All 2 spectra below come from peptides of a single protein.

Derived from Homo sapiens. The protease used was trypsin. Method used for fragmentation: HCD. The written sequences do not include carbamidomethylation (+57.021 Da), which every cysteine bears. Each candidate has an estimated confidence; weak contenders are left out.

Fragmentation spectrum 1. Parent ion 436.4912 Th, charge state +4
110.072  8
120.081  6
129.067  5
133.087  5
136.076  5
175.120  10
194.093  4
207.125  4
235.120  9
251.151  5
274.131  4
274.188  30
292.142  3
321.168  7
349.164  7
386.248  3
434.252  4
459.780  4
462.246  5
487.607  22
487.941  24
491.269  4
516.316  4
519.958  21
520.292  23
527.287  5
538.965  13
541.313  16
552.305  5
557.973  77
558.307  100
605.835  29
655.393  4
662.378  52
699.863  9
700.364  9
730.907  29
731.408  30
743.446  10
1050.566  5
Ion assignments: 175.120 y1+, 274.188 y2+, 516.316 y4+, 386.248 y6++, 459.780 y7++, 541.313 y8++, 605.835 y9++, 662.378 y10++, 730.907 y11++, 487.607 y11+++, 519.958 y12+++, 538.965 y13+++, 557.973 y14+++, 129.067 b2+, 655.393 y5-NH3+, 207.125 internal PH-CO, 235.120 internal PH, 251.151 internal HL, 292.142 internal GPH, 349.164 internal GGPH, 110.072 imm. H, 120.081 imm. F, 136.076 imm. Y, 487.941 y11+++ isotope, 520.292 y12+++ isotope, 558.307 y14+++ isotope, 731.408 y11++ isotope
Putative peptide: AGGPHLEYFVRLEVR
Estimated probability: 99%

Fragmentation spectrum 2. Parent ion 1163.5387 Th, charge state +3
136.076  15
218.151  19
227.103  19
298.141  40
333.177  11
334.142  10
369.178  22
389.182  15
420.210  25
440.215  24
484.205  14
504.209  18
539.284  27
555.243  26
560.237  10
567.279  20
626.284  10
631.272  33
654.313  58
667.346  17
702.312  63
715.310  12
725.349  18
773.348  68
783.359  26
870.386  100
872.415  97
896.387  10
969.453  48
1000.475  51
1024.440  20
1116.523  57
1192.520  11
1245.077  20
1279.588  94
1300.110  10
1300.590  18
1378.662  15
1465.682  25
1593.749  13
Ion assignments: 218.151 y2+, 333.177 y3+, 420.210 y4+, 567.279 y5+, 654.313 y6+, 783.359 y7+, 870.386 y8+, 969.453 y9+, 1116.523 y10+, 1279.588 y11+, 1378.662 y12+, 1465.682 y13+, 1593.749 y14+, 334.142 b3+, 560.237 b5+, 631.272 b6+, 702.312 b7+, 773.348 b8+, 872.415 b9+, 1000.475 b10+, 1300.590 y22-NH3++, 227.103 internal PE, 298.141 internal PEA, 369.178 internal PEAA, 389.182 internal QPY, 440.215 internal PEAAA, 504.209 internal PYQD, 539.284 internal PEAAAV, 136.076 imm. Y
Putative peptide: AFDPEAAAVQPYQDQTYQSVYFVSESFSDAK
Estimated probability: 99%

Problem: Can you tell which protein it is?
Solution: Tyrosine 3-monooxygenase (TH, P07101).

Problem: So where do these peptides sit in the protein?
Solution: AGGPHLEYFVRLEVR (154-168), AFDPEAAAVQPYQDQTYQSVYFVSESFSDAK (442-472).

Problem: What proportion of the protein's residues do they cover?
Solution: Sequence coverage: 46/528 residues, 9%.